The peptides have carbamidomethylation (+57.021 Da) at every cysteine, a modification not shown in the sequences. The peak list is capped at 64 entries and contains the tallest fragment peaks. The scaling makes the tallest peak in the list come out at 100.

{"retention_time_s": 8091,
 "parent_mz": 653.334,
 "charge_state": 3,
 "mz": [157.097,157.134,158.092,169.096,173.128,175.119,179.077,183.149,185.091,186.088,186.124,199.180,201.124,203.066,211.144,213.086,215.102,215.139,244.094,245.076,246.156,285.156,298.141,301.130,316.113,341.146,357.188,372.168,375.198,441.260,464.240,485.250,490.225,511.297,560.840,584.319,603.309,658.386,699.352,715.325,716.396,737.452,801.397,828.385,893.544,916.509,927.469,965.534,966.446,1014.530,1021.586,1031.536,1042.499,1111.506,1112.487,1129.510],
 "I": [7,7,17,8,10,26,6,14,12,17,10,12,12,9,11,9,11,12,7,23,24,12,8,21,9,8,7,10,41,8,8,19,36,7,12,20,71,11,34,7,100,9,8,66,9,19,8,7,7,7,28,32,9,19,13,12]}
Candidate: HYAIVDEVDSILIDEAR (99%)
Mods: none; Calculated monoisotopic mass: 1956.9793 Da; Intensity explained: 68%; Bond coverage: 15 of 16; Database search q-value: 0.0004; Taxon: Cupriavidus metallidurans; Precursor neutral mass: 1956.980 Da; Cleavage: one end was not made by the enzyme; Order not shown by the fragments: H1-Y2
Fragment assignments: y1-NH3 158.092; SI-CO internal 173.128; y1 175.119; SI internal 201.124; DS internal 203.066; VD internal 215.102; DE internal 245.076; y2 246.156; b2 301.130; DEA internal 316.113; y3-H2O 357.188; b3 372.168; y3 375.198; b4 485.250; y4 490.225; b5 584.319; y5 603.309; b6 699.352; y6 716.396; b7 828.385; y8 916.509; b8 927.469; y9 1031.536; b10-H2O 1111.506; b10 1129.510

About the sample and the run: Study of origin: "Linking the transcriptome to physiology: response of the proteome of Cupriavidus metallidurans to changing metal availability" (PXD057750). Species of origin: Cupriavidus metallidurans CH34. Ultrasonication, ultracentrifugation into soluble and membrane fractions, SP3 digestion with trypsin/Lys-C, C18 cleanup; 180 min nanoLC gradient, Orbitrap Exploris 480 with FAIMS, label-free. Conditions of this sample: medium: Tris-buffered mineral salt medium with sodium gluconate. Peptides were generated by digestion with trypsin. Acquisition details: instrument Orbitrap Exploris 480, fragmentation HCD.